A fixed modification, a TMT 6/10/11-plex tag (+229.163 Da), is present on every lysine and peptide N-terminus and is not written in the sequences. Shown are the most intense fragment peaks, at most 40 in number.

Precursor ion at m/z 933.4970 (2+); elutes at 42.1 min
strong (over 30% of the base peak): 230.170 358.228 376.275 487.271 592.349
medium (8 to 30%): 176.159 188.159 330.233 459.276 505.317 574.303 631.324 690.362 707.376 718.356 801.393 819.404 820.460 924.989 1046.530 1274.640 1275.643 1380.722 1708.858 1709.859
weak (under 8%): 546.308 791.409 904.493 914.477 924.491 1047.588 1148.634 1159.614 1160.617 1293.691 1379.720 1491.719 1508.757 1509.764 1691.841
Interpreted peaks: 230.17: tag ion, 330.23: a1, 358.23: b1, 376.28: y1, 459.28: a2, 487.27: b2, 505.32: y2, 546.31: a3, 574.30: b3, 592.35: y3, 631.32: b4, 690.36: y11++, 707.38: y4, 718.36: b5, 791.41: a6, 801.39: b6-H2O, 819.40: b6, 820.46: y5, 914.48: b7-H2O, 924.49: precursor-H2O++, 924.99: precursor-NH3++, 1046.53: b8, 1047.59: y7, 1148.63: y8, 1159.61: b9, 1160.62: b9 13C, 1274.64: b10, 1275.64: b10 13C, 1379.72: y11, 1380.72: y11 13C, 1508.76: y12, 1509.76: y12 13C
Call: QESGSTLNIDSEK
Assignment confidence: very high
Formula: C72[13C]8H134N18[15N]2O30
Calculated monoisotopic mass: 1864.9784 Da
Mass error: +0.6 ppm
Matched intensity: 90%
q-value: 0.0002
Protein: Protein lethal(2)essential for life (l(2)efl, P82147)
Position in protein: 66-78
Precursor neutral mass: 1864.979 Da
Residues the ladder does not order: L7-N8

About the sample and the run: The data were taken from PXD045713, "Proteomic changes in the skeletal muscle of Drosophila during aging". Organism: Drosophila melanogaster. Experimental condition: run type: fraction series; strain: w1118; material: thorax (skeletal muscle), male; mixed conditions: age 1 week and 8 weeks; fraction: 1. The digest was prepared with trypsin. The instrument in this experiment was Orbitrap Fusion; ions were fragmented by HCD.